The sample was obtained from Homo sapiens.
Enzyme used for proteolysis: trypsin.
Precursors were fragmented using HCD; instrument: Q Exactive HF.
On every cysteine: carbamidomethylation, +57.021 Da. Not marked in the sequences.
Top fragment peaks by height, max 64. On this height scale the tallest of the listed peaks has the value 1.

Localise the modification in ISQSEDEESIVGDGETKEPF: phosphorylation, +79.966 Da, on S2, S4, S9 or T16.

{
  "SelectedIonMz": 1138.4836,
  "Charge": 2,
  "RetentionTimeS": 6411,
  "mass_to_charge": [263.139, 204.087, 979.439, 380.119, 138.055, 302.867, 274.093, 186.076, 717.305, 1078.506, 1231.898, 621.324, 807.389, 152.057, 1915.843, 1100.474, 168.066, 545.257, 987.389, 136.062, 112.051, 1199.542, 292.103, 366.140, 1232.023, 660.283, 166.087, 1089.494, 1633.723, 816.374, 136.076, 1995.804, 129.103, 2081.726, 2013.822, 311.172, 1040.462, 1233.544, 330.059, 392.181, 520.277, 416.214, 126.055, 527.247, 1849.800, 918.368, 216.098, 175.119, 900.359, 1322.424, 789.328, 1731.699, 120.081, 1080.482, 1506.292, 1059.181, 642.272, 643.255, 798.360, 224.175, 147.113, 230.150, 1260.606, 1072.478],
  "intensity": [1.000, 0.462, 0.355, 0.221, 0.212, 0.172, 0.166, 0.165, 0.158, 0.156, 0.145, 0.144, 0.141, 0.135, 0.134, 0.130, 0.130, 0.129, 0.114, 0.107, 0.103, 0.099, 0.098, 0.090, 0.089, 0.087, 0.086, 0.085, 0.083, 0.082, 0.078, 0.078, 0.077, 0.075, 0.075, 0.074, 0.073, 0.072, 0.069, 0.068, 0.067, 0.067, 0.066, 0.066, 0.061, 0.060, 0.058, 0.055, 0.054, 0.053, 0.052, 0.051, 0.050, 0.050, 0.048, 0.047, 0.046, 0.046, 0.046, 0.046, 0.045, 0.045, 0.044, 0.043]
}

S9, not S4, is consistent with b4 at 416.214, b5 at 545.257 and b6 at 660.283. b4 at 416.214, b5 at 545.257 and b6 at 660.283 can be matched with the modification on S9, but not with it on S2. A modification at S9 accounts for y5 at 621.324, y9 at 979.439 and y10 at 1078.506, whereas one at T16 does not. Modified at S9: ISQSEDEES(+79.97)IVGDGETKEPF.

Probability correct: 99%
Explained peaks:
m/z 166.087: y1
m/z 263.139: y2
m/z 392.181: y3
m/z 520.277: y4
m/z 621.324: y5
m/z 807.389: y7
m/z 979.439: y9
m/z 1078.506: y10
m/z 1731.699: y15
m/z 416.214: b4
m/z 545.257: b5
m/z 660.283: b6
m/z 789.328: b7
m/z 918.368: b8
m/z 2013.822: b18
m/z 1260.606: y12-H3PO4
m/z 1633.723: y15-H3PO4
m/z 1849.800: y17-H3PO4
m/z 311.172: b3-H2O
m/z 527.247: b5-H2O
m/z 642.272: b6-H2O
m/z 643.255: b6-NH3
m/z 900.359: b8-H2O
m/z 987.389: b9-H3PO4
m/z 1100.474: b10-H3PO4
m/z 1199.542: b11-H3PO4
m/z 1915.843: b18-H3PO4
m/z 1995.804: b18-H2O
m/z 1089.494: precursor-H3PO4^2
m/z 216.098: int(SQ)
m/z 230.150: int(TK)
m/z 120.081: imm F